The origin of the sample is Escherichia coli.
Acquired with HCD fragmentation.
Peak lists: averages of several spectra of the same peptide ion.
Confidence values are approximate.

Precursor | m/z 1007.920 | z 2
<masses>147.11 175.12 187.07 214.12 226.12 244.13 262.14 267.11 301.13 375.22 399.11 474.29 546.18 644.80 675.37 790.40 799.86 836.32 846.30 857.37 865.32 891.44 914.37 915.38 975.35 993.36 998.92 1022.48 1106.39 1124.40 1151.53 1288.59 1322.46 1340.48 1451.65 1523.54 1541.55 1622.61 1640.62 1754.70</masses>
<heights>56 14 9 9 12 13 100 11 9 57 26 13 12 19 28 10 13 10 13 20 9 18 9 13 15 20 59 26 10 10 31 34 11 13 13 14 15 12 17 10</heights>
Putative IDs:
#1 EGN[+0.9840]DFYHEMTDSNVIDK: 99%
Molecular formula: C85H123N21O34S
Source protein: ATP synthase subunit beta (atpD, P0ABB4)
Residues: 186-202
Species: Escherichia coli
Fragment assignments: y1 (147.11); b2 (187.07); internal NV (214.12); y2-H2O (244.13); y2 (262.14); internal HE (267.11); internal YH (301.13); y3 (375.22); b4-H2O (399.11); y4 (474.29); b5-H2O (546.18); y11++ (644.80); y6 (675.37); y7 (790.40); y13++ (799.86); b7-H2O (846.30); y14++ (857.37); y8 (891.44); b8-H2O (975.35); b8 (993.36); parent-H2O++ (998.92); y9 (1022.48); b9-H2O (1106.39); b9 (1124.40); y10 (1151.53); y11 (1288.59); b11-H2O (1322.46); b11 (1340.48); y12 (1451.65); b13-H2O (1523.54); b13 (1541.55); b14-H2O (1622.61); b14 (1640.62)